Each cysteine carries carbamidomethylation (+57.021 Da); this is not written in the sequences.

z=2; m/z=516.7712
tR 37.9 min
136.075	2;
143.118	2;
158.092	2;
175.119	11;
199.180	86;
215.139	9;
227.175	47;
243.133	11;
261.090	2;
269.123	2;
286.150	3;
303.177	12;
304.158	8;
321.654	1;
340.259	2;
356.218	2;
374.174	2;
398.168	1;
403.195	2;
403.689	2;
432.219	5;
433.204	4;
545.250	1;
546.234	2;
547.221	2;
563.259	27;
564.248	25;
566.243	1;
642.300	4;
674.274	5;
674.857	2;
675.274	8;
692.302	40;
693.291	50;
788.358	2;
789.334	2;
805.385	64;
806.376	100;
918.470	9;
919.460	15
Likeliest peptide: LLIEMEQ[Deamidated]R - 98%
PTMs: deamidation on Q7
Chemical formula: C44H77N11O15S
Monoisotopic mass: 1031.5321 Da
Precursor error: -4.1 ppm
Bonds covered: 7 of 7
Protein's organism: Homo sapiens
Neutral mass: 1031.528 Da
Order not fixed by the main ion series: none
Annotation:
  158.092 y1-NH3
  175.119 y1
  199.180 a2
  215.139 internal IE-CO
  227.175 b2
  243.133 internal IE
  261.090 internal EM
  286.150 y2-H2O
  304.158 y2
  340.259 b3
  356.218 internal LIE
  374.174 internal IEM
  403.689 y6++
  433.204 y3
  546.234 y4-H2O
  547.221 y4-NH3
  564.248 y4
  675.274 y5-H2O
  693.291 y5
  788.358 y6-H2O
  789.334 y6-NH3
  806.376 y6
  919.460 y7

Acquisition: The sample was obtained from Homo sapiens. The peptides result from digestion with trypsin. Acquired with HCD fragmentation.